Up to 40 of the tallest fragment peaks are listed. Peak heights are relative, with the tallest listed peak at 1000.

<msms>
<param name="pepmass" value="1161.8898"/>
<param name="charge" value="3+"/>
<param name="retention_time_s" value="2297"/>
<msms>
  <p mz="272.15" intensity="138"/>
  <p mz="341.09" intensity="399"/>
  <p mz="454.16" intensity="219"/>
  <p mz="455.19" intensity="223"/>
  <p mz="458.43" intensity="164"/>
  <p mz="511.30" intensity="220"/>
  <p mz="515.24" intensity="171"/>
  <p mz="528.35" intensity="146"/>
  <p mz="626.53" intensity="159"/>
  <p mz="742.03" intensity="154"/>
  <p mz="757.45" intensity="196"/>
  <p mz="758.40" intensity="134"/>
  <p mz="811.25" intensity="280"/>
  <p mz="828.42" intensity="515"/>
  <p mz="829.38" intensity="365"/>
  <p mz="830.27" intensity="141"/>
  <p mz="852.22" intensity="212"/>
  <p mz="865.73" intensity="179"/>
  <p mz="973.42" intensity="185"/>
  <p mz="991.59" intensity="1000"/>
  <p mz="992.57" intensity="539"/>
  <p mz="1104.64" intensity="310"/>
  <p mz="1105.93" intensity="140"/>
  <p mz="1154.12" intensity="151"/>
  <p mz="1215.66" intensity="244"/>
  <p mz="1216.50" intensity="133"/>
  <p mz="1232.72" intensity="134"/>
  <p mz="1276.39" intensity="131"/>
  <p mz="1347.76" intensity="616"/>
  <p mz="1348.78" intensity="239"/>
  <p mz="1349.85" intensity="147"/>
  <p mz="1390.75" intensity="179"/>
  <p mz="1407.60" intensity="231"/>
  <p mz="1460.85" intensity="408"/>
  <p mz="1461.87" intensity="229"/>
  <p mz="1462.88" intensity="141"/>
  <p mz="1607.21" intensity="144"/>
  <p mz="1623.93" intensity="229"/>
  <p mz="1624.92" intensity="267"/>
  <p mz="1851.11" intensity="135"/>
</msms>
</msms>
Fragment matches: 272.15 b3, 458.43 y4, 511.30 b6-NH3, 515.24 y5, 528.35 b6, 757.45 y7, 828.42 y8, 991.59 y9, 992.57 y9 M+1, 1104.64 y10, 1215.66 y11-NH3, 1216.50 y11-NH3 M+1, 1232.72 y11, 1347.76 y12, 1348.78 y12 M+1, 1407.60 b13, 1460.85 y13, 1461.87 y13 M+1, 1607.21 y28²⁺, 1623.93 y14, 1624.92 y14 M+1, 1851.11 y16
Plausible peptides:
- SALANAENNFNM(+15.99)NPENLYIDQIYANQGPTLK, highly likely, 90%
PTMs: oxidation on M12
Chemical formula: C151H231N41O52S
Calculated mass: 3482.6412 Da
Precursor error: +1.8 ppm
Matched intensity: 64%
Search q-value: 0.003
Observed mass: 3482.648 Da
Residues the ladder does not order: S1-L3, A4-A6, E7-N13, P14-E15, N16-L17, N25-Q26, P28-K31

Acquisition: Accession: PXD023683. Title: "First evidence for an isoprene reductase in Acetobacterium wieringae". Recorded for this sample: organism: enrichment culture (Acetobacterium wieringae and Comamonas sp.); material: cells; medium: H2/bicarbonate minimal medium; treatment: no isoprene; time: 10 days. Peptides were produced with trypsin as the protease. MS/MS on Orbitrap Fusion Lumos, fragmentation by HCD. Fragment m/z values are accurate only to about 0.5.